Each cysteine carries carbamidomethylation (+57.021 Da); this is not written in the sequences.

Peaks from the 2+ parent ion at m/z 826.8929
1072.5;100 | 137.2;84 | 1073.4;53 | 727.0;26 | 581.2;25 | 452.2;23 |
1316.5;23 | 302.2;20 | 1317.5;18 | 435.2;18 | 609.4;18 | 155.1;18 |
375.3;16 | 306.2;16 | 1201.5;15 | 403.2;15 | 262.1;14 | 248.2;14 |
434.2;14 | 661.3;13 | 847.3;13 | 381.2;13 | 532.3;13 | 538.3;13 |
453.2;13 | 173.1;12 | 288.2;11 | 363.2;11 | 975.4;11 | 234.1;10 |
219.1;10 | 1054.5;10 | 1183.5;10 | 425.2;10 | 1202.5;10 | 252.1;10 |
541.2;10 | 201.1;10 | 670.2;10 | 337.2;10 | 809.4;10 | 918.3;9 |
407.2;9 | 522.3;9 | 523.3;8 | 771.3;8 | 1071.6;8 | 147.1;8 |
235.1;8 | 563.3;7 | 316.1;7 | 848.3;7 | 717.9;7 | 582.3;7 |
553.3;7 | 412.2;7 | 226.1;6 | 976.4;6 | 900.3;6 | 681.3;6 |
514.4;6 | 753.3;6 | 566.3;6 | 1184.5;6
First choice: AEK[Label:13C(6)15N(2)]DEPGAWEETFK[Label:13C(6)15N(2)] [near certain]
Modified residues: a heavy SILAC label on K3 and a heavy SILAC label on K14 | Chemical formula: C61[13C]12H105N13[15N]4O26 | Calculated monoisotopic mass: 1651.7701 Da | Precursor mass error: +0.7 ppm | Bond coverage: 11 of 13 | Species: Homo sapiens | Measured neutral mass: 1651.771 Da | Stretches of unproven order: A1-E2, P6-G7
Identified fragments:
1072.5;100 = y9 | 137.2;84 = y1-H2O | 1073.4;53 = y9 M+1 | 727.0;26 = y12²⁺ | 581.2;25 = b5 | 452.2;23 = b4 |
1316.5;23 = y11 | 302.2;20 = y2 | 1317.5;18 = y11 M+1 | 435.2;18 = b4-NH3 | 609.4;18 = ? | 155.1;18 = y1 |
375.3;16 = ? | 306.2;16 = ? | 1201.5;15 = y10 | 403.2;15 = y3 | 262.1;14 = ? | 248.2;14 = ? |
434.2;14 = b4-H2O | 661.3;13 = y5 | 847.3;13 = y6 | 381.2;13 = ? | 532.3;13 = y4 | 538.3;13 = ? |
453.2;13 = ? | 173.1;12 = a2 | 288.2;11 = ? | 363.2;11 = ? | 975.4;11 = y8 or b9-NH3 | 234.1;10 = ? |
219.1;10 = ? | 1054.5;10 = y9-H2O | 1183.5;10 = ? | 425.2;10 = ? | 1202.5;10 = y10 M+1 | 252.1;10 = ? |
541.2;10 = ? | 201.1;10 = b2 | 670.2;10 = ? | 337.2;10 = b3 | 809.4;10 = ? | 918.3;9 = y7 |
407.2;9 = ? | 522.3;9 = ? | 523.3;8 = ? | 771.3;8 = ? | 1071.6;8 = ? | 147.1;8 = ? |
235.1;8 = ? | 563.3;7 = b5-H2O | 316.1;7 = ? | 848.3;7 = y6 M+1 | 717.9;7 = y12-H2O²⁺ | 582.3;7 = b5 M+1 |
553.3;7 = a5 | 412.2;7 = ? | 226.1;6 = ? | 976.4;6 = ? | 900.3;6 = y7-H2O | 681.3;6 = ? |
514.4;6 = y4-H2O | 753.3;6 = ? | 566.3;6 = ? | 1184.5;6 = ?

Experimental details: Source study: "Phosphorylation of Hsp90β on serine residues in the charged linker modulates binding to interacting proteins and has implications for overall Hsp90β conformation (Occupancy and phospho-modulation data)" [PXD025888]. The analysed material came from Homo sapiens. Measurements were performed with Orbitrap Fusion as the instrument. The fragment scans are low resolution (about ±0.5 m/z).